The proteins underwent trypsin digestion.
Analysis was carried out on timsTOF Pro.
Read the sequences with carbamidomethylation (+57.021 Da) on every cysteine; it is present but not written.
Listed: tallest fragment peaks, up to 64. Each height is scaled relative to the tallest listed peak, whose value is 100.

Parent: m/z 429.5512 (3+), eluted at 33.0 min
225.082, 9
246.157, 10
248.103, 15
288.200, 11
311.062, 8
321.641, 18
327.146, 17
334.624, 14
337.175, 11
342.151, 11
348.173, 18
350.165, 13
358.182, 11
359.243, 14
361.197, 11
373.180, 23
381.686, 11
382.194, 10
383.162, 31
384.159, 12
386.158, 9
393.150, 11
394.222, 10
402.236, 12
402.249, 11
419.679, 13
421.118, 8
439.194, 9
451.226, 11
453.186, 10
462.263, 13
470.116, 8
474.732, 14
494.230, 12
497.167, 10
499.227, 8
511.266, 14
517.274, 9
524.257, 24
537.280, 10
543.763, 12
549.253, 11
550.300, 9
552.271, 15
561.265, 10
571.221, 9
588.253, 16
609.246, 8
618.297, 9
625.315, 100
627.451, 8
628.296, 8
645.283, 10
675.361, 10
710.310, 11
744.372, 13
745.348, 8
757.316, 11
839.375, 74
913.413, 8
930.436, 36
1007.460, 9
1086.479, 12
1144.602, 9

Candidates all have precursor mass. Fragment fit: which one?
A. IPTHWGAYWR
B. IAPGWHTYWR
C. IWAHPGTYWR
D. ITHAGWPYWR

Option: B; peptide: IAPGWHTYWR. The b and y ion matches total 3 for A, 6 for B, 4 for C and 3 for D.

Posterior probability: 99%
Assigned peaks:
y2 361.197
y5-NH3²⁺ 373.180
y5²⁺ 381.686
b7²⁺ 382.194
y6²⁺ 474.732
y7-H2O²⁺ 494.230
y3 524.257
internal WHTY 588.253
y4 625.315
y5-H2O 744.372
y5-NH3 745.348
y6-H2O 930.436